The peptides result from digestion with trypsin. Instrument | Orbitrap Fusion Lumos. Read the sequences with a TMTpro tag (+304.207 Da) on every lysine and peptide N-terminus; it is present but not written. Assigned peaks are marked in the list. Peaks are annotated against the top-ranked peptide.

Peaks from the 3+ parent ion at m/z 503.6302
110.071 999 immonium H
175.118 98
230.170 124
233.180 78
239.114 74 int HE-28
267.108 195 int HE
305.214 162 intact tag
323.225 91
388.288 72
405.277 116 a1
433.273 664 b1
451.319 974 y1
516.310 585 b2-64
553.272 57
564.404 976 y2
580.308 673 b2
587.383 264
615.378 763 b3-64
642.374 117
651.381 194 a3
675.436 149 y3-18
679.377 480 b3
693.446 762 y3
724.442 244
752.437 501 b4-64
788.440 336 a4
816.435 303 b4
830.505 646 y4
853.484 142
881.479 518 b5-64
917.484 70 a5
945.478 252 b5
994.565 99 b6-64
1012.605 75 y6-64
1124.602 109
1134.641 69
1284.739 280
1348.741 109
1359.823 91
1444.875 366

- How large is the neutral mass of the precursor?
  Computed: 1507.869 Da. Method: (m/z − 1.00728) × 3.

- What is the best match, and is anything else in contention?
  QM(ox)VHEIK
How sure: secure, 99%

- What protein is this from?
  Laminin subunit alpha-5 (Lama5, Q61001), residues 2853 to 2859; it is shared, with other genes numbering 1.

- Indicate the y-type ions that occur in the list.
  y1, y2, y3 and y4.